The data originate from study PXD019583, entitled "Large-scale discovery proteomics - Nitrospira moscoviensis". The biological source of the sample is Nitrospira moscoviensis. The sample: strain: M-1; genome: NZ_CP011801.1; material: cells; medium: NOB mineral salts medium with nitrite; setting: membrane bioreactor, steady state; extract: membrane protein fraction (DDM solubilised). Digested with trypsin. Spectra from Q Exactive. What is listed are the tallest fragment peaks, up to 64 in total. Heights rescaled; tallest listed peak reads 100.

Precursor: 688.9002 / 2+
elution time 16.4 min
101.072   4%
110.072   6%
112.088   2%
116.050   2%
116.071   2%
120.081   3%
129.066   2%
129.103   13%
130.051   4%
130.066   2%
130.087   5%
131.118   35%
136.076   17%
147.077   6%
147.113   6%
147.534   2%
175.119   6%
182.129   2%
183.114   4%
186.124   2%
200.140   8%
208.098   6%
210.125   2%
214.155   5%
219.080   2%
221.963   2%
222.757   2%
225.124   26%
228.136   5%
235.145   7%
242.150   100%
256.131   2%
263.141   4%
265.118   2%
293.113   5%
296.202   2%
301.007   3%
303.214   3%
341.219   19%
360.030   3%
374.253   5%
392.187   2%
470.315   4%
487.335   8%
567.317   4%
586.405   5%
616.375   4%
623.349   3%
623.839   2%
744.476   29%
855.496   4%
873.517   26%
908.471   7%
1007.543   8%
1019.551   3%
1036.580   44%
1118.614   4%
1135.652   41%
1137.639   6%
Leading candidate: IQVYEGTVIARK, probability 0.99
Modified residues: none
Theoretical neutral mass: 1375.7823 Da
Explained intensity: 75%
Bond coverage: 9 of 11
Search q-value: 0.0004
Protein: Large ribosomal subunit protein bL19 (rplS, A0A0K2GG95)
Neutral mass: 1375.786 Da
Ion assignments: 101.07: imm. Q, 112.09: imm. R-NH3, 129.10: y1-H2O, 130.09: y1-NH3, 136.08: imm. Y, 147.11: y1, 200.14: int QV-CO, 214.16: a2, 225.12: b2-NH3, 228.14: int QV, 235.15: int VY-CO, 242.15: b2, 263.14: int VY, 265.12: int YE-CO, 293.11: int YE, 303.21: y2, 341.22: b3, 374.25: y3, 470.32: y4-NH3, 487.34: y4, 586.41: y5, 623.35: y11-H2O++, 623.84: y11-NH3++, 744.48: y7, 873.52: y8, 1019.55: y9-NH3, 1036.58: y9, 1118.61: y10-NH3, 1135.65: y10